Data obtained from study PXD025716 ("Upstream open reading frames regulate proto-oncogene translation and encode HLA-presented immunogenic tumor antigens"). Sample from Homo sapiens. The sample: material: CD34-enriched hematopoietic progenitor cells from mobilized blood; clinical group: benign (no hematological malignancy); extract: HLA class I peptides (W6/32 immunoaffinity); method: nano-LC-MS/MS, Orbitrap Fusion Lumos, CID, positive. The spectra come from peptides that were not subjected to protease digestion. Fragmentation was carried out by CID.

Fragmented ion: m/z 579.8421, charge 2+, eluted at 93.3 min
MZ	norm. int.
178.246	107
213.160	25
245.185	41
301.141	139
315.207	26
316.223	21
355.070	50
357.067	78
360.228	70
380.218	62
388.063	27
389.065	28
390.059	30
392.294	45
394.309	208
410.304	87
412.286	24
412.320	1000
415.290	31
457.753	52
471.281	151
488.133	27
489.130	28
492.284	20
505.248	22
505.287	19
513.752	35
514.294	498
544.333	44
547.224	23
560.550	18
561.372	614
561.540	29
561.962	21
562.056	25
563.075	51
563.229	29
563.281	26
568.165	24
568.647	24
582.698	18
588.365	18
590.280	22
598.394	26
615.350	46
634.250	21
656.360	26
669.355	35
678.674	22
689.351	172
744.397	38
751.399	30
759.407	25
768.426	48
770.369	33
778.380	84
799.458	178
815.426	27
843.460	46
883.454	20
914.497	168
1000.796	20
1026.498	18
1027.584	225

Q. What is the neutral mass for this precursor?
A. 1157.670 Da. Working: subtract the proton mass 1.00728 from the m/z, then multiply by 2.

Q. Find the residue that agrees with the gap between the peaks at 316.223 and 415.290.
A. The step is 99.067; valine (V) has residue mass 99.068 and matches it.

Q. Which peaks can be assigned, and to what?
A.
y2 +LL	245.19
y3 +A	316.22
y4 +V	415.29
y5 +E	544.33
y8 +PSA	799.46
b2 +VL	213.16
b3 +F	360.23
b6 +PSA	615.35
b7 +E	744.40
b8 +V	843.46
b9 +A	914.50
b10 +L	1027.58

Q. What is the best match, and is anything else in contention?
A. VLFPSAEVALL
Conf.: firm
Alternative assignments: n/a

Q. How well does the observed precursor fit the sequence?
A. The m/z should be 579.8421 in theory, so the error is 0.0 ppm.

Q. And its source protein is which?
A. Bridge-like lipid transfer protein family member 3A (BLTP3A, Q6BDS2), residues 873 to 883.

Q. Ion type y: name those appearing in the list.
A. y2, y3, y4, y5 and y8.

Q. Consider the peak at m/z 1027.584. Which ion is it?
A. You are looking at b10 at m/z 1027.584, which corresponds to the first 10 residues (VLFPSAEVAL), charge 1+.